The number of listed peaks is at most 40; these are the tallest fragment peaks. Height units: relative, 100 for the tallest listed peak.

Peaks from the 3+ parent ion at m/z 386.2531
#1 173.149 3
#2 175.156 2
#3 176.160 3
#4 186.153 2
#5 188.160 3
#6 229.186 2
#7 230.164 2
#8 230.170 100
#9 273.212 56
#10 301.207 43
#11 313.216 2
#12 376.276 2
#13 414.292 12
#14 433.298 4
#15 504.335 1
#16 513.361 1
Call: [+229.1629]-ALVT[-18.0106]GAGK[+229.1629] 90%
Modified residues: a TMT 6/10/11-plex tag on the N-terminus, dehydration on T4 and a TMT 6/10/11-plex tag on K8
Calculated mass: 1155.7381 Da
Annotated peaks:
y1	376.276
y2	433.298
y3	504.335
b1	301.207
b2	414.292
b3	513.361
a1	273.212
intact tag	230.170

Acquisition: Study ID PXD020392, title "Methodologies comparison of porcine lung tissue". Species: Sus scrofa domesticus. Sample conditions: material: lung tissue; tmt mix: control and hydrogen sulfide inhalation lung samples; fraction: fraction 4. Protease: trypsin. The fragmentation method was HCD, and the measurements were made on Orbitrap Fusion Lumos.